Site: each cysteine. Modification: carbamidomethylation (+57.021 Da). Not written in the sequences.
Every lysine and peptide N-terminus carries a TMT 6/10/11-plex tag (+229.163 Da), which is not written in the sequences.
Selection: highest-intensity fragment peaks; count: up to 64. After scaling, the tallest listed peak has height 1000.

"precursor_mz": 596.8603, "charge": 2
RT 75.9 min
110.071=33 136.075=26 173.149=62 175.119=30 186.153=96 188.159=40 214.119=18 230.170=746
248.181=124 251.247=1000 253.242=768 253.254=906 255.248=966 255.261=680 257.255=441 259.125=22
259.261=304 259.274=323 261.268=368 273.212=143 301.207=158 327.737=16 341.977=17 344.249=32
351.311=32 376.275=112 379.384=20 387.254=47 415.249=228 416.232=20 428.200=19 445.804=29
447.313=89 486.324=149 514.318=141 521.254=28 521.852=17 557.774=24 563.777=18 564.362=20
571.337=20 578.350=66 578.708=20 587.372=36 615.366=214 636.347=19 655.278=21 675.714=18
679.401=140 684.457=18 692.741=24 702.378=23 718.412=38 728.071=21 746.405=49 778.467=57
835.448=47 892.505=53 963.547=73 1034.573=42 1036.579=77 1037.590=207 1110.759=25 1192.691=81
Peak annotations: 376.275 (y1 +K); 447.313 (y2 +A); 578.350 (y3 +M); 679.401 (y4 +T); 778.467 (y5 +V); 892.505 (y6 +N); 301.207 (b1 +A); 415.249 (b2 +N); 514.318 (b3 +V); 615.366 (b4 +T); 746.405 (b5 +M); 273.212 (a1); 387.254 (a2); 486.324 (a3); 587.372 (a4); 718.412 (a5); 230.170 (whole tag)
Interpretation: ANVTMAK (secure)
Elemental formula: C46[13C]8H95N11[15N]2O14S; Monoisotopic mass: 1191.7051 Da; Error: +0.8 ppm; Bond coverage: 6 of 6; Taxon: Mytilus galloprovincialis; Precursor neutral mass: 1191.706 Da

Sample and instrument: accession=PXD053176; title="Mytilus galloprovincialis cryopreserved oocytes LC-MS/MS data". The sample comes from Mytilus galloprovincialis. Experimental condition: material: oocytes; multiplexed conditions: seawater control, DMSO 1.5 M, ethylene glycol 1.5 M, each cryoprotectant with flash freezing or monitored slow freezing; fraction: 6. Proteolysis: trypsin. What were the spectra measured on? LTQ Orbitrap Elite.